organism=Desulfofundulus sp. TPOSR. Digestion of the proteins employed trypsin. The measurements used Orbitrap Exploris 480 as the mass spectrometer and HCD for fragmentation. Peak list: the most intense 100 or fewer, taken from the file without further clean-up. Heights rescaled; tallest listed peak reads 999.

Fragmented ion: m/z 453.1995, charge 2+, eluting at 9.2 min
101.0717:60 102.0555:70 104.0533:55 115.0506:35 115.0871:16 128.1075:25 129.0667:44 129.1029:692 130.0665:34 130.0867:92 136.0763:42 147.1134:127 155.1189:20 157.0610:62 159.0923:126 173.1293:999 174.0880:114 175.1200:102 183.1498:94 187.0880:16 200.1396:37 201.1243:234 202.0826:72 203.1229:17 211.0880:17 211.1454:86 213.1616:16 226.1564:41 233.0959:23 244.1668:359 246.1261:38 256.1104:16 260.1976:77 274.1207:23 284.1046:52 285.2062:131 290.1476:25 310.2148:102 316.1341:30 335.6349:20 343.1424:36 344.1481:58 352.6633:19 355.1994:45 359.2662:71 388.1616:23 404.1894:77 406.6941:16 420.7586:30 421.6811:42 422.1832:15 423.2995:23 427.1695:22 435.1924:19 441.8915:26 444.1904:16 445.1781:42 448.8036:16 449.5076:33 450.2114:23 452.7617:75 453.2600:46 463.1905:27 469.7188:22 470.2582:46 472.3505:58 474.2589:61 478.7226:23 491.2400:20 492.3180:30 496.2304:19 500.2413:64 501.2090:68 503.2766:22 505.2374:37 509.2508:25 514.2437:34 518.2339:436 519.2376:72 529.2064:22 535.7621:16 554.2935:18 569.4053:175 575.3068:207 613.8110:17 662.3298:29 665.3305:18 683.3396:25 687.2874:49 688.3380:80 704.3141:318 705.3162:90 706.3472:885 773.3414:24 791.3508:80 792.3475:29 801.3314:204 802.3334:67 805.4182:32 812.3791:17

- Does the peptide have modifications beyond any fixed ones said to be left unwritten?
  No modification to report.

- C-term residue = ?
  Arginine, written R.

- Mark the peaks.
  175.1200	y(1) +R
290.1476	y(2) +D
404.1894	y(3) +N
518.2339	y(4) +N
704.3141	y(5) +W
352.6633	y(5)^2
791.3508	y(6) +S
202.0826	b(2) +NS
388.1616	b(3) +W
501.2090	y(4)-17
687.2874	y(5)-17
344.1481	y(5)-17^2
773.3414	y(6)-18
174.0880	a(2)
444.1904	precursor-18^2
159.0923	immonium W
519.2376	y(4)+i
705.3162	y(5)+i
792.3475	y(6)+i

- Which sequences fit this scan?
  1. NSWNNDR [99%]

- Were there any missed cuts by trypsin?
  No, none.

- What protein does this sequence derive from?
  Pyruvate, phosphate dikinase (GFC01_02845, A0A6N7INL0, Desulfofundulus thermobenzoicus), residues 213 to 219; number of other genes with the same peptide: 1.

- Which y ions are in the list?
  y1, y2, y3, y4, y5 and y6.

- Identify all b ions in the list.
  b2 and b3.